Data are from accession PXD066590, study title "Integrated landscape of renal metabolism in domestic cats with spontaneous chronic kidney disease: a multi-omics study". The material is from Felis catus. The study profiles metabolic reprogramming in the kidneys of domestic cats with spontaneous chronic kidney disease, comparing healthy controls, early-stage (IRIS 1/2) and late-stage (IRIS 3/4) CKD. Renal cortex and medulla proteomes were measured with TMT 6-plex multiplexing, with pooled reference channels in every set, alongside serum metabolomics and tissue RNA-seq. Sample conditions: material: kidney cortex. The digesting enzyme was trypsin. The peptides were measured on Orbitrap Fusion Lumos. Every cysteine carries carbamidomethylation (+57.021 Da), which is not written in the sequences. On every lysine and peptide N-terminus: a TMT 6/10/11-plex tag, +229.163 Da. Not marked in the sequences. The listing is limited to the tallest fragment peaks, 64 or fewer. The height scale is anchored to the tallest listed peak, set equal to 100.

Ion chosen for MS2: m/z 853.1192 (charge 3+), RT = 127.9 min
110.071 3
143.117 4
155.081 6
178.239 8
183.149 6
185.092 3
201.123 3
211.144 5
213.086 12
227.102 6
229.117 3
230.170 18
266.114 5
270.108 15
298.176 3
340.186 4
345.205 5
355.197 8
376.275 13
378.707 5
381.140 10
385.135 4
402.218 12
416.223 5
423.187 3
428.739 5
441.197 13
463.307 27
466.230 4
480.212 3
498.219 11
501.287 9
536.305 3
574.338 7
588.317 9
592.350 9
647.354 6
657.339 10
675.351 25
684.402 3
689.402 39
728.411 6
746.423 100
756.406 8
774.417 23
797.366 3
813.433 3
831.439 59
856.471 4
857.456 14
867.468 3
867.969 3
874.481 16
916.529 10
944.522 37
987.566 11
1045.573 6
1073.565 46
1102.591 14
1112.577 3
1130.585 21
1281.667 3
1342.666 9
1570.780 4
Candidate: GDVSSVGLEGPDIDLQGPESK - 99%
Monoisotopic mass: 2556.3325 Da; Explained intensity: 86%; Bonds covered: 18 of 20; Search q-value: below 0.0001; Protein match: AHNAK nucleoprotein (AHNAK, A0ABI8ARF9)
Peaks accounted for: 155.08 int GP, 185.09 int PD-CO, 201.12 int DI-CO, 213.09 int PD, 227.10 int PE, 229.12 int DI, 230.17 intact tag, 270.11 int GPD, 345.21 y4++, 376.28 y1, 402.22 b2, 428.74 y6-H2O++, 441.20 int PDID, 463.31 y2, 501.29 b3, 574.34 y3-H2O, 588.32 b4, 592.35 y3, 647.35 a5, 657.34 b5-H2O, 675.35 b5, 689.40 y4, 728.41 y5-H2O, 746.42 y5, 756.41 b6-H2O, 774.42 b6, 813.43 b7-H2O, 831.44 b7, 856.47 y6-H2O, 857.46 y6-NH3, 874.48 y6, 916.53 a8, 944.52 b8, 987.57 y7, 1045.57 a9, 1073.57 b9, 1102.59 y8, 1112.58 b10-H2O, 1130.59 b10, 1342.67 b12, 1570.78 b14